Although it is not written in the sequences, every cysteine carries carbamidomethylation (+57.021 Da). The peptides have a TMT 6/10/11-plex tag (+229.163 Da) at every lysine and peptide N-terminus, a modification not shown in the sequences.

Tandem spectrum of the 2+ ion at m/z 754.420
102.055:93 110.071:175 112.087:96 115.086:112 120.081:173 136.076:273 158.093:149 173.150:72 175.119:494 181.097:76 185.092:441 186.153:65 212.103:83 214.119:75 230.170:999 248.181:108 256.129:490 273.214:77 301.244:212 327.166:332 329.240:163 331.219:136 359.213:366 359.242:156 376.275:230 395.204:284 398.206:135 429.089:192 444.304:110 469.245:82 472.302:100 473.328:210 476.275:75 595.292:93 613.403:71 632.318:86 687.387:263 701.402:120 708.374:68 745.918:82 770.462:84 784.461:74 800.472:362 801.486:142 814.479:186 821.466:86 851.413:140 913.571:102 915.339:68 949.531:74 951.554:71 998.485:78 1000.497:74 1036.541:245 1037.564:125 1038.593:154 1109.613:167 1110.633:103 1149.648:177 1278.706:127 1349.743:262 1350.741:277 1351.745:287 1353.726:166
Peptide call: EISQLIAEGYR
Certainty: 0.99
PTMs: only the fixed ones
Elemental formula: C64[13C]4H111N16[15N]O21
Intensity explained: 41%
Order not shown by the fragments: A7-E8, G9-Y10
Peak labels:
* 102.06 = immonium E
* 112.09 = immonium R-NH3
* 136.08 = immonium Y
* 158.09 = y1-NH3
* 175.12 = y1
* 230.17 = whole tag
* 331.22 = a1
* 359.21 = b1
* 395.20 = y3
* 444.30 = a2
* 472.30 = b2
* 595.29 = y5
* 687.39 = b4
* 708.37 = y6
* 745.92 = p-NH3++
* 800.47 = b5
* 821.47 = y7
* 913.57 = b6
* 949.53 = y8
* 1036.54 = y9
* 1149.65 = y10

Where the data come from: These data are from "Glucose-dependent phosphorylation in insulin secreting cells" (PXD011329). The sample under study is from Rattus norvegicus. Protease for the digest: trypsin. MS instrument: LTQ Orbitrap Elite.